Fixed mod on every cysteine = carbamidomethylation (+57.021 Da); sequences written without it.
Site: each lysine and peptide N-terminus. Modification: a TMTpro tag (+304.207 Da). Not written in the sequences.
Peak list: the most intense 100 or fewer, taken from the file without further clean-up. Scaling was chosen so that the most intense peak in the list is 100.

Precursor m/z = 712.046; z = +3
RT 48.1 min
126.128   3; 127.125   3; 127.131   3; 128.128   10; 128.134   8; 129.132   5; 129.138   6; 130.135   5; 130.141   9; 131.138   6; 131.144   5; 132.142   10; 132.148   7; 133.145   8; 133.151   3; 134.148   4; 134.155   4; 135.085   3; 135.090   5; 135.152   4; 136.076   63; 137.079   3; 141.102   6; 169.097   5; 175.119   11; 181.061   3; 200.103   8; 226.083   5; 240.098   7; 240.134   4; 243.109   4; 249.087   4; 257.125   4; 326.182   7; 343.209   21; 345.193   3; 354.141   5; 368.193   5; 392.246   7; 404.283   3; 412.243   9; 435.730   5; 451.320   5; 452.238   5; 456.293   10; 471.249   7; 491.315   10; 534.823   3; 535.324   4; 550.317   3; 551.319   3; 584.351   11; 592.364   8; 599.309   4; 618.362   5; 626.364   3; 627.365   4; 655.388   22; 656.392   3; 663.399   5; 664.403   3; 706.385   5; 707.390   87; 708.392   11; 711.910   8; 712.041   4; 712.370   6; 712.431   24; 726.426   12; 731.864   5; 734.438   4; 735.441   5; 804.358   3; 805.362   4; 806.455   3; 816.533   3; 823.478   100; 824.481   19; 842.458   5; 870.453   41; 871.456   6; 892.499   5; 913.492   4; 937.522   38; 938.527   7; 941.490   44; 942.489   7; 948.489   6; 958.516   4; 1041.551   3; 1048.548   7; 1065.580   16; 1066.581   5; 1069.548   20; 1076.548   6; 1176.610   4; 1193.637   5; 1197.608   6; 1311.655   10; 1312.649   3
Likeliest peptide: SVTDYAQQNPAAQLPAR
Confidence: secure, 99%
Lower-ranked matches: none
Modifications: only the fixed ones
Elemental formula: C86[13C]7H149N25[15N]2O30
Matched intensity: 82%
Bonds covered: 15 of 16
Source protein: Unconventional myosin-VI (Myo6, E9PVU0)
Residues: 1123-1139
Species: Mus musculus
Neutral mass: 2133.116 Da
Fragment assignments:
126.128,tag reporter
127.125,tag reporter
127.131,tag reporter
128.128,tag reporter
128.134,tag reporter
129.132,tag reporter
129.138,tag reporter
130.135,tag reporter
130.141,tag reporter
131.138,tag reporter
131.144,tag reporter
132.142,tag reporter
132.148,tag reporter
133.145,tag reporter
133.151,tag reporter
134.148,tag reporter
134.155,tag reporter
135.152,tag reporter
136.076,Imm-Y
137.079,Imm-Y iso1
141.102,int PA-CO
169.097,int PA
175.119,y1
200.103,int AQ
240.134,int PAA
243.109,int QN
257.125,int QQ
326.182,y3-NH3
343.209,y3
368.193,int PAAQ
392.246,b1
412.243,y8++
456.293,y4
491.315,b2
584.351,y5
592.364,b3
655.388,y6
656.392,y6 iso1
707.390,b4
708.392,b4 iso1
712.041,parent+++
712.370,parent+++ iso1
726.426,y7
806.455,y8-NH3
823.478,y8
824.481,y8 iso1
842.458,a5
870.453,b5
871.456,b5 iso1
913.492,a6
937.522,y9
938.527,y9 iso1
941.490,b6
942.489,b6 iso1
1041.551,a7
1048.548,y10-NH3
1065.580,y10
1066.581,y10 iso1
1069.548,b7
1176.610,y11-NH3
1193.637,y11
1197.608,b8
1311.655,b9
1312.649,b9 iso1

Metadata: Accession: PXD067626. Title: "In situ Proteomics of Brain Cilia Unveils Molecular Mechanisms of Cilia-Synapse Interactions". Source organism: Mus musculus. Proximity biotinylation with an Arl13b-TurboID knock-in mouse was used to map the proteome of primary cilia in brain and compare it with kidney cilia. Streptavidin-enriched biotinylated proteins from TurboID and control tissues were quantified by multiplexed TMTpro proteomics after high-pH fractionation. Experimental condition: extract: streptavidin-enriched biotinylated proteins; fraction: fraction 5. The digesting enzyme was trypsin. The method of fragmentation was HCD.